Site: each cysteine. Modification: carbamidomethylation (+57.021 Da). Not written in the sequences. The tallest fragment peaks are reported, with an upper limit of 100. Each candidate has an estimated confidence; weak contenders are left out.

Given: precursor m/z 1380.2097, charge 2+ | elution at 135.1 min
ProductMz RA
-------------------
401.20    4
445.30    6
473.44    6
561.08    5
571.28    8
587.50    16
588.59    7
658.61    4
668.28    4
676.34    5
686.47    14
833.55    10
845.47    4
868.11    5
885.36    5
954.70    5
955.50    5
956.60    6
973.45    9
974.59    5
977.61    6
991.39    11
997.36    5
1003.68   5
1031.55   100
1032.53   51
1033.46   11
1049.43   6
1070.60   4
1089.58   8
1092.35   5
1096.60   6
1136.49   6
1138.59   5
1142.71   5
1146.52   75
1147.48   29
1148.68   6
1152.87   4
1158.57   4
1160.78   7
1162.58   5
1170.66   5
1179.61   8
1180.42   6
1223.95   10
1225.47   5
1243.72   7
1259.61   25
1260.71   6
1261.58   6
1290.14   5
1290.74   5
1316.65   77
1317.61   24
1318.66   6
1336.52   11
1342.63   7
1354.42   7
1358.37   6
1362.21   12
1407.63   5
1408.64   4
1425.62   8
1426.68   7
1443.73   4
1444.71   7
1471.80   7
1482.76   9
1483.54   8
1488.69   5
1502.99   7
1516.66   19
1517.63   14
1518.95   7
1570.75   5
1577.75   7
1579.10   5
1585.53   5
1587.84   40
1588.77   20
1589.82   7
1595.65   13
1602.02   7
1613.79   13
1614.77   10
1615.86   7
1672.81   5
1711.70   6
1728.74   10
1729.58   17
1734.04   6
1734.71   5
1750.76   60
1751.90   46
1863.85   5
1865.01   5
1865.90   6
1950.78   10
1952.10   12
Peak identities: 473.44 [y5]; 587.50 [y6]; 686.47 [y7]; 833.55 [y8]; 1031.55 [y10]; 1146.52 [y11]; 1259.61 [y12]; 1316.65 [y13]; 1516.66 [y15]; 1587.84 [y16]; 1750.76 [y17]; 1863.85 [y18]; 1950.78 [y19]; 1142.71 [y22²⁺]; 1243.72 [b12]; 1443.73 [b14]; 1613.79 [b16]; 1728.74 [b17]; 668.28 [y7-H2O]; 1570.75 [y16-NH3]; 991.39 [b10-H2O]; 1225.47 [b12-H2O]; 1354.42 [b13-H2O]; 1425.62 [b14-H2O]; 1482.76 [b15-H2O]; 1595.65 [b16-H2O]; 588.59 [y6 M+1]; 1032.53 [y10 M+1]; 1147.48 [y11 M+1]; 1260.71 [y12 M+1]; 1317.61 [y13 M+1]; 1426.68 [b14-H2O M+1]; 1517.63 [y15 M+1]; 1588.77 [y16 M+1]; 1614.77 [b16 M+1]; 1751.90 [y17 M+1]; 1865.01 [y18 M+1]
Assignment: TTTTAM(ox)VSSIYAEAGLDPTFVNGGLVK 90%
Theoretical neutral mass: 2758.3735 Da | Measured neutral mass: 2758.405 Da | Order taken from the database: T1-A5, M6-S8, E13-A14, P18-T19, G23-K27

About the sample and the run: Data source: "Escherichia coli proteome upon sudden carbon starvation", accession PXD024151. The sample was sourced from Escherichia coli. The study compares the proteome of Escherichia coli in exponential growth in LB with cells that were suddenly shifted to carbon-free M9 salts for 4 hours. Each condition has two biological replicates, analysed label-free. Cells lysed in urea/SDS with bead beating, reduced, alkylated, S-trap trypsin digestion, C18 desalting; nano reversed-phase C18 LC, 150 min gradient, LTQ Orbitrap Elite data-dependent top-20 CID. Sample conditions: material: cells. The peptides result from digestion with trypsin. Run on LTQ Orbitrap Elite, fragmented with CID. Fragment masses are of low resolution, good to about 0.5 m/z.